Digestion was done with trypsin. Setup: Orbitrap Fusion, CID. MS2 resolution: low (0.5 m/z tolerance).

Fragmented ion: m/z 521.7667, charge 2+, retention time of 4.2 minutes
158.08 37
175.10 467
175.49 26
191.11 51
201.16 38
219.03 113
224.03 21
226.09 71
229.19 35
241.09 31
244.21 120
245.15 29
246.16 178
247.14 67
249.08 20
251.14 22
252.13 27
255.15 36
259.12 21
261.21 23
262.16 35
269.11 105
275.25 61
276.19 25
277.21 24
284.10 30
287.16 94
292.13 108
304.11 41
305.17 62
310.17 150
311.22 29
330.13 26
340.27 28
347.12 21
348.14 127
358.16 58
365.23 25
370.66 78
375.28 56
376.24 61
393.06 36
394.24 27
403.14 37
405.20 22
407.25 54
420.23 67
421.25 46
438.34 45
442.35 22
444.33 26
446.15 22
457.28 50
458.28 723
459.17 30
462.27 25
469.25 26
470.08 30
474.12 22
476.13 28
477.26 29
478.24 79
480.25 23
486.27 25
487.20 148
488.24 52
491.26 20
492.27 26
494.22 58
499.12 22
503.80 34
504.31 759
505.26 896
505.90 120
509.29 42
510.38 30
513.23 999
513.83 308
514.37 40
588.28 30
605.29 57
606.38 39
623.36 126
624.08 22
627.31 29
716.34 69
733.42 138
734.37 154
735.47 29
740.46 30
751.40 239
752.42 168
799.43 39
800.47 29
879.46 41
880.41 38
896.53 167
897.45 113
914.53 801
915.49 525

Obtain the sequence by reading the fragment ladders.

The precursor is at m/z 521.7667, its charge is 2+, and its neutral mass is 1041.519 Da.

Take water plus a proton (19.018) as the start and read the y series from the C-terminus:
y2 310.17: +291.15 = possibly C(+57.02) + M, or K/Q + Y (order not shown)
y3 438.34: +128.17 = K/Q
y4 509.29: +70.95 = A
y5 623.36: +114.07 = N
y6 751.40: +128.04 = K/Q
y7 914.53: +163.13 = Y
Final y -> MH+: 128.00 = K/Q

Take a proton (1.007) as the start and read the b series from the N-terminus:
b2 292.13: +291.12 = possibly C(+57.02) + M, or K/Q + Y (order not shown)
b? 733.42: +441.29 = a gap, left open
b? 896.53: +163.11 = Y
Delta (MH+ - H2O - last b): 127.99 = K/Q

The peptide in the match is KYQNAQYK, at 1041.524 Da by calculation. The ladders do not distinguish K from Q.

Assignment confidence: 99%
Peak identities: b2-NH3 (275.25); b2 (292.13); y2 (310.17); b3-NH3 (403.14); y3 (438.34); y4-NH3 (492.27); y4 (509.29); precursor-H2O++ (513.23); b5-NH3 (588.28); y5 (623.36); b6-NH3 (716.34); b6 (733.42); y6-NH3 (734.37); y6-NH3 isotope (735.47); y6 (751.40); b7-NH3 (879.46); b7 (896.53); y7 (914.53); y7 isotope (915.49)